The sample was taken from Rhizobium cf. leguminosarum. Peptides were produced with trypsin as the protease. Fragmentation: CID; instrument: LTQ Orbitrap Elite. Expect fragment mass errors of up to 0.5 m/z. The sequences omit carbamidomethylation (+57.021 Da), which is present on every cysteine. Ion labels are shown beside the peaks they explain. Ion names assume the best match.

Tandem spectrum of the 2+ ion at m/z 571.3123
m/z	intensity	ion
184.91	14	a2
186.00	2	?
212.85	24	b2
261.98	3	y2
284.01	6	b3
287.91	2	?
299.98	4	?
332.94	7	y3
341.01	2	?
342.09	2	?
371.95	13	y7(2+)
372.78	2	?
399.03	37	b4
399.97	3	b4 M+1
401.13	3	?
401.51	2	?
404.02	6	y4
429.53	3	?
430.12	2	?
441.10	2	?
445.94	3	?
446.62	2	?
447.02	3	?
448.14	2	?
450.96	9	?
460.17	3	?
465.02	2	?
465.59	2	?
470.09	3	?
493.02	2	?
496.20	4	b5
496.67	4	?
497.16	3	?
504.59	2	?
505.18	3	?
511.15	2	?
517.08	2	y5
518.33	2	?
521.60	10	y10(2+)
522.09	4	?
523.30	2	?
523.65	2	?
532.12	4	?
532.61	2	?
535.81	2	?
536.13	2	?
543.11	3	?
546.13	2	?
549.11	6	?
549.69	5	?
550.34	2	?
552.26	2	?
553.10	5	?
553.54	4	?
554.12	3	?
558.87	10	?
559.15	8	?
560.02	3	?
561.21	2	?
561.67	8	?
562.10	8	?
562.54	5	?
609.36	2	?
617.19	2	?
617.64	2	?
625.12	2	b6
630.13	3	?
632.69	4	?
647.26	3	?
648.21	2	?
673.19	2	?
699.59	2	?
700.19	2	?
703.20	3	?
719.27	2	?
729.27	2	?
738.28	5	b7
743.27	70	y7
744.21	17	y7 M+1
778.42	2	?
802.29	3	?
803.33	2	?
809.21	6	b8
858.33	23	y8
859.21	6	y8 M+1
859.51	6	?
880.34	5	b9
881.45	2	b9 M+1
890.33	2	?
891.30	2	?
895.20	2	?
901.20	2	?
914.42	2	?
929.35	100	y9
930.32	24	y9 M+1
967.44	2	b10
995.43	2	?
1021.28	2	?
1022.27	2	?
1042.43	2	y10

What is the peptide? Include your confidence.
VLADPELAASR, 99%

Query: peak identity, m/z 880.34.
Peak at m/z 880.34, assigned b9: the first 9 residues (VLADPELAA), charge 1+.

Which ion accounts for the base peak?
The peak at m/z 929.35 is the ion y9, which here means the last 9 residues (ADPELAASR), charge 1+.

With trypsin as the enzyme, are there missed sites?
The peptide contains none.

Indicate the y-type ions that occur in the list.
y2, y3, y4, y5, y7, y8, y9 and y10.